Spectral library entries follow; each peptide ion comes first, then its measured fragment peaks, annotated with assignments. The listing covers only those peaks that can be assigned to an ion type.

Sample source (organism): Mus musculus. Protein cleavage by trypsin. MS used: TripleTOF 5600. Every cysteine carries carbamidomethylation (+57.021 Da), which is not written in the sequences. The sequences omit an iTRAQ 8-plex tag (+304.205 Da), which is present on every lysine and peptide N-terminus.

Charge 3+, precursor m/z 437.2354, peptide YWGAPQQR
136.073;20 imm Y, 159.089;100 imm W, 175.120;24 y(1), 226.118;24 GAP internal, 303.175;8 y(2), 305.211;21 cleaved tag, 414.216;16 y(3)-NH3, 431.241;38 y(3)
440.274;32 a(1), 468.282;43 b(1), 511.264;28 y(4)-NH3, 528.284;94 y(4), 582.311;36 y(5)-NH3, 599.331;21 y(5), 654.348;9 b(2), 656.336;22 y(6)
711.389;29 b(3), 842.425;8 y(7)
P(correct): 99%

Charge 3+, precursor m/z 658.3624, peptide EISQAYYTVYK
101.070;3 imm Q, 136.074;100 imm Y, 173.126;8 IS-CO internal, 183.110;2 IS-H2O internal, 201.120;4 IS internal, 216.096;4 SQ internal, 247.107;8 YT-H2O internal, 265.118;4 YT internal
287.134;2 SQA internal, 305.207;8 cleaved tag, 406.249;4 a(1), 410.165;3 YYT-H2O internal, 428.177;2 YYT internal, 434.250;61 b(1), 451.313;27 y(1), 519.339;6 a(2)
529.320;2 b(2)-H2O, 547.334;34 b(2), 606.367;2 a(3), 614.375;53 y(2), 616.354;23 b(3)-H2O, 634.364;15 b(3), 713.444;14 y(3), 734.430;5 a(4)
744.411;5 b(4)-H2O, 762.427;50 b(4), 814.482;11 y(4), 816.443;3 b(5)-NH3, 833.460;7 b(5), 977.554;5 y(5), 978.492;3 b(6)-H2O, 996.515;28 b(6)
1159.594;4 b(7), 1242.614;6 b(8)-H2O
P(correct): 99%

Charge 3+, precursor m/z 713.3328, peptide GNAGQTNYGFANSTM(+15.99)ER
136.073;50 imm Y, 175.117;57 y(1), 304.160;14 y(2), 362.231;42 b(1), 476.270;100 b(2), 488.249;22 y(4)-CH4SO, 519.313;26 a(3), 547.315;66 b(3)
604.338;58 b(4), 639.277;28 y(5), 715.359;23 b(5)-NH3, 732.390;76 b(5), 807.334;18 y(7)-NH3, 815.431;20 b(6)-H2O, 824.365;26 y(7), 833.435;20 b(6)
947.500;28 b(7), 964.448;90 y(9)-CH4SO, 971.431;22 y(8), 1011.414;14 y(9)-NH3, 1028.453;28 y(9), 1110.543;20 b(8), 1167.587;28 b(9), 1191.506;26 y(10)
P(correct): 99%